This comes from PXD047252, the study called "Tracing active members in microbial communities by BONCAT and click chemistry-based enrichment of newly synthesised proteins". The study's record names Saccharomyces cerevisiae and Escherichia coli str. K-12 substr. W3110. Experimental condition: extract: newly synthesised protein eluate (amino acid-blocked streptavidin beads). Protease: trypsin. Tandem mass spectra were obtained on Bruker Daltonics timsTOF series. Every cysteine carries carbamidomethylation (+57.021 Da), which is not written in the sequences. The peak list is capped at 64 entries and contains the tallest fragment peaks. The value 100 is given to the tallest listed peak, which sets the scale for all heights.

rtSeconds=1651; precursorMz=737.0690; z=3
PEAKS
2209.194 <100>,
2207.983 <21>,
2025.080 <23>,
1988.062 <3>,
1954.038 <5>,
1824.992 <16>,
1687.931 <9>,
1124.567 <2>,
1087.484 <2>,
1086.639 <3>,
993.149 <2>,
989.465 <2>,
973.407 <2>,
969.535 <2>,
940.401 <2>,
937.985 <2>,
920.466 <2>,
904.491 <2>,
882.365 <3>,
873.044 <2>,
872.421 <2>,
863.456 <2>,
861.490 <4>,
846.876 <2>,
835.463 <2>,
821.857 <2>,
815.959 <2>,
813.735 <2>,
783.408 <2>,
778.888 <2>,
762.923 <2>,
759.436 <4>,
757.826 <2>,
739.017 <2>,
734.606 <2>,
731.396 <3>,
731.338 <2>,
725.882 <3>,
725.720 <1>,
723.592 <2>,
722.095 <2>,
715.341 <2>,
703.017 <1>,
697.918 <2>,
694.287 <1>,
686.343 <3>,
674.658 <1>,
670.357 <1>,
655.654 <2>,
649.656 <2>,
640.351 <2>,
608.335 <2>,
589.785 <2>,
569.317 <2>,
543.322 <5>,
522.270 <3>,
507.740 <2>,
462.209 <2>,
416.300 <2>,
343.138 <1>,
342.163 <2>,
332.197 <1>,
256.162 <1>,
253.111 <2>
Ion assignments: 416.300 is y3 +KIR, 759.436 is y6 +DID, 543.322 is y9 2+ +PKT, 815.959 is y14 2+, 1687.931 is y15 +G, 1824.992 is y16 +H, 1954.038 is y17 +E, 2025.080 is y18 +A, 256.162 is b3 +ALA, 522.270 is b5 +EH, 1124.567 is b11, 725.882 is b14 2+ +PKT, 783.408 is b15 2+ +D, 835.463 is y15-H2O 2+, 904.491 is y16-NH3 2+, 731.396 is parent-NH3 3+, 2209.194 is parent
Best hit: ALAEHGIVFGEPKTDIDKIR
Estimated confidence: 90%
Mass error: -2.3 ppm
Backbone bonds with an ion: 9 of 19
Protein match: Dihydrolipoyl dehydrogenase (lpdA, P0A9P2)
Location: 68-87
Organism: Escherichia coli
Observed mass: 2208.185 Da
Residues whose order the peaks leave open: A1-L2, I7-E11, P12-T14, I16-D17, K18-R20